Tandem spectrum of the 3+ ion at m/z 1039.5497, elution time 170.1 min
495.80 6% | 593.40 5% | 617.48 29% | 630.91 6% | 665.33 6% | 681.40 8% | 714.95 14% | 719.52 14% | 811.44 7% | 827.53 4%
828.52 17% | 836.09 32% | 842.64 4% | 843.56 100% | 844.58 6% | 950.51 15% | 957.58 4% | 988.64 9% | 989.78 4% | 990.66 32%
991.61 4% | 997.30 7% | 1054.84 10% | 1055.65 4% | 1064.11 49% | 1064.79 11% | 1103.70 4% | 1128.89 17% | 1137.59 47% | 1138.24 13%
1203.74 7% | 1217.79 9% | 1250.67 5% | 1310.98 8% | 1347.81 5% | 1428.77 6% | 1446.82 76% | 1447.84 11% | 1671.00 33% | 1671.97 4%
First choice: [TMT6plex]-VVGSM[Oxidation]PTAGSAGSVPENLNLFPEPGSK[TMT6plex]
Match confidence: probable, 90%
Molecular formula: C131[13C]8H224N32[15N]2O44S
Precursor mass error: +0.2 ppm
Bonds covered: 11 of 26
Organism: Homo sapiens
Labelled peaks: y7++ 495.80 | y4+ 617.48 | b12++ 630.91 | b14-H2O++ 714.95 | b5+ 719.52 | y13++ 836.09 | y6+ 843.56 | y6+ iso1 844.58 | b18++ 950.51 | y16++ 957.58 | b8+ 988.64 | b8+ iso1 989.78 | y7+ 990.66 | y7+ iso1 991.61 | b20++ 1064.11 | y8+ 1103.70 | b21-H2O++ 1128.89 | b21++ 1137.59 | b11+ 1203.74 | y9+ 1217.79 | b23++ 1250.67 | b13+ 1347.81 | b14-H2O+ 1428.77 | b14+ 1446.82 | b14+ iso1 1447.84 | y13+ 1671.00 | y13+ iso1 1671.97

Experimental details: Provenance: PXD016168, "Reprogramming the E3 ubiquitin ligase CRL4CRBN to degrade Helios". The sample was prepared from Homo sapiens. The sample: run type: fraction series; strain: Jurkat; material: cells; health: T-cell acute lymphoblastic leukemia cell line; time: 4 hours; tmt channels: vehicle (DMSO) x3, ALV1 1 µM, ALV2 1 µM; fraction: 11. Proteins were subjected to digestion with trypsin. Setup: Orbitrap Fusion Lumos, CID. Fragment m/z values are accurate only to about 0.5.